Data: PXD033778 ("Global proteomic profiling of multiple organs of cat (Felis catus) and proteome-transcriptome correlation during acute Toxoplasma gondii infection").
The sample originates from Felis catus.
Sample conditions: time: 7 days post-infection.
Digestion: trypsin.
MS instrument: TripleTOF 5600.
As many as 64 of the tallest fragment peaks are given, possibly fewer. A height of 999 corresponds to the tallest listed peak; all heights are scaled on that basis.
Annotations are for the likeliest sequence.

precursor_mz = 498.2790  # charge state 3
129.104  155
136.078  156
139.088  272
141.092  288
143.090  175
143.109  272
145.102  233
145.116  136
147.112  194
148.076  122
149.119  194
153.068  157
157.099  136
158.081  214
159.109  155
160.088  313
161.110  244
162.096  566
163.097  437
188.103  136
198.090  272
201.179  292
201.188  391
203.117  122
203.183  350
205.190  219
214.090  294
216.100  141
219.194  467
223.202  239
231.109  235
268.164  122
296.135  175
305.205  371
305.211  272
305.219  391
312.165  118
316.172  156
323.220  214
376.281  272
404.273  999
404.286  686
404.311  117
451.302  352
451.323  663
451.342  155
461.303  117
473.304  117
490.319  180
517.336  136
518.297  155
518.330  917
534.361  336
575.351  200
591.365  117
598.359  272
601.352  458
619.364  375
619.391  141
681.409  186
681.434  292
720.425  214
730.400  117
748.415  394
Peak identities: y1 at 451.323 | y2 at 598.359 | b1 at 404.286 | b2 at 518.330 | b4 at 748.415 | y2-CH4SO at 534.361 | y3-CH4SO at 681.434 | a4 at 720.425
First choice: [iTRAQ8plex]-VNTEFM[Oxidation]K[iTRAQ8plex]
Est. probability: 0.99
Next best: none in contention
Matched intensity: 22%
Backbone bonds with an ion: 5 of 6
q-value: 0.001
Taxon: Felis catus
Measured neutral mass: 1491.815 Da
Order not shown by the fragments: T3-E4